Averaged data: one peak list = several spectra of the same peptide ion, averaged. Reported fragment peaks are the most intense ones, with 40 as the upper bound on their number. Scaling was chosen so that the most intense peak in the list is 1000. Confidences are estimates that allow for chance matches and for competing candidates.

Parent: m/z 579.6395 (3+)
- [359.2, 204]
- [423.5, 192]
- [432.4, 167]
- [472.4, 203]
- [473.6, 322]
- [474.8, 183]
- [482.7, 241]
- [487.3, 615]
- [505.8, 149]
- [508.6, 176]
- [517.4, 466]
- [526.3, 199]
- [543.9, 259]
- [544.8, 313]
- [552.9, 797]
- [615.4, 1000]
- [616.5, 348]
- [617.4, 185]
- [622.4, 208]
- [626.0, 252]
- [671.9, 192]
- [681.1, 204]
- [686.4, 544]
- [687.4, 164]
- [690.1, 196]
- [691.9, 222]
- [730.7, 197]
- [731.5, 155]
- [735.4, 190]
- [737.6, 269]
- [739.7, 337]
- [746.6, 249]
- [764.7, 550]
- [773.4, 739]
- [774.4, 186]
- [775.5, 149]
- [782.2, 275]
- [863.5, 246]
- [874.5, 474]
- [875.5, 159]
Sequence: LQHQDLQTSAQQIAR - 99%
Modifications: none
Backbone bonds with an ion: 10 of 14
Fragment ions: {"359.2": "y3", "432.4": "b7^2", "482.7": "b8^2", "487.3": "y4", "517.4": "b9-18^2", "526.3": "b9^2", "552.9": "b10-18^2", "615.4": "y5", "616.5": "y5+i", "622.4": "b5", "626.0": "b11^2", "686.4": "y6", "687.4": "y6+i", "690.1": "b12^2", "735.4": "b6", "746.6": "b13^2", "773.4": "y7", "774.4": "y7+i", "782.2": "b14^2", "863.5": "b7", "874.5": "y8", "875.5": "y8+i"}

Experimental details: The biological material was derived from Escherichia coli. Precursors were fragmented using CID. Fragment tolerance: 0.5 m/z.